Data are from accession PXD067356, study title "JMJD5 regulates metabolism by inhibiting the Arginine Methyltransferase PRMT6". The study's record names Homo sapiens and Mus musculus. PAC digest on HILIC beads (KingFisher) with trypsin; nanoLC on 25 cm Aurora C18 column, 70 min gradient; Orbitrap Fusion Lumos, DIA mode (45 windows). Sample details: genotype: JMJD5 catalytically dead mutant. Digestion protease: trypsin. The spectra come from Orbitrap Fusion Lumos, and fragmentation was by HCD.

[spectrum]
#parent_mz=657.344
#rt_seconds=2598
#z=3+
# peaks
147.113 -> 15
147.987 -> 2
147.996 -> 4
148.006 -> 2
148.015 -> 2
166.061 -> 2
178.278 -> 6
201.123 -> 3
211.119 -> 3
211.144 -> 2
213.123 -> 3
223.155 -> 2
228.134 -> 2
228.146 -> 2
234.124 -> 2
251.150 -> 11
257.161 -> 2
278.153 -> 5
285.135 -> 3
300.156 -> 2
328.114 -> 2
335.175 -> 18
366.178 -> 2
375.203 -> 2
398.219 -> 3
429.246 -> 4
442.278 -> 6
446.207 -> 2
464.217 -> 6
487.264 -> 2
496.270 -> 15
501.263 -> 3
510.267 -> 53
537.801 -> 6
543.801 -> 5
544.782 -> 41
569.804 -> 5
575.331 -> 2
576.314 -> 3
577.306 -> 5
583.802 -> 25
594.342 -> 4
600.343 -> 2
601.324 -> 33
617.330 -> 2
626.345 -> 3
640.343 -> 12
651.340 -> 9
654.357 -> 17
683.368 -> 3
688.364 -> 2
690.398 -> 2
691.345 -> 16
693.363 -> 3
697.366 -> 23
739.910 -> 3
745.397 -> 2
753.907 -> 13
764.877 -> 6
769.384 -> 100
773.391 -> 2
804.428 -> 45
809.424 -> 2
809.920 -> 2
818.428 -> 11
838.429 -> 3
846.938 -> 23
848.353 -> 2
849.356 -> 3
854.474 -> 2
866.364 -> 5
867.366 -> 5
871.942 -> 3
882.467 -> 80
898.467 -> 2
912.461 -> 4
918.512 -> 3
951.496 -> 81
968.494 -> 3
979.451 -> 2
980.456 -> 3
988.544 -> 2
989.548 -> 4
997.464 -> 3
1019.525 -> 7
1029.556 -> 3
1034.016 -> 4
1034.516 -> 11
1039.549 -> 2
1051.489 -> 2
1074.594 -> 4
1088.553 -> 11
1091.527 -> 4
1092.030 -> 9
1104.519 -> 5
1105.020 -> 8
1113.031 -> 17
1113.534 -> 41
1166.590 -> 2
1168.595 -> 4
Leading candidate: ARTLPDDLHFLNLEGMK 99%
Mods: none; Backbone bonds with an ion: 13 of 16; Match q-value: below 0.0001; Organism: Homo sapiens; Residues the ladder does not order: A1-R2, T3-L4, P5-D6
Identified fragments: 769.384 b7+ | 951.496 y8+ | 882.467 b8+ | 510.267 b9++ | 804.428 y7+ | 544.782 y9++ | 601.324 y10++ | 583.802 b10++ | 697.366 b12++ | 846.938 b15++ | 335.175 y3+ | 654.357 b6+ | 691.345 y6+ | 147.113 y1+ | 753.907 b13++ | 640.343 b11++ | 818.428 b14++ | 1088.553 y9+ | 251.150 internal LH | 651.340 precursor-H2O+++ | 1019.525 b9+ | 764.877 y13++ | 442.278 b4+ | 464.217 y4+ | 577.306 y5+ | 278.153 y2+ | 912.461 b16++ | 398.219 internal LHF | 285.135 internal HF | 871.942 y15++ | 838.429 b15-NH3++ | 211.119 b2-NH3+ | 501.263 b9-H2O++ | 1166.590 b10+ | 446.207 y4-H2O+ | 300.156 internal LEG | 328.114 internal PDD | 223.155 internal LH-CO | 375.203 internal FLN | 228.134 internal LN | 809.920 b14-NH3++ | 854.474 a8+ | 366.178 internal DLH | 211.144 internal LP | 809.424 b14-H2O++ | 688.364 b12-H2O++ | 228.146 b2+ | 745.397 b13-NH3++
Probably co-isolated: EARYSDGSIALDIFGPQK (3+), giving 429.246 y4+ | 576.314 y5+ | 866.364 b8+ | 979.451 b9+ | 988.544 y9+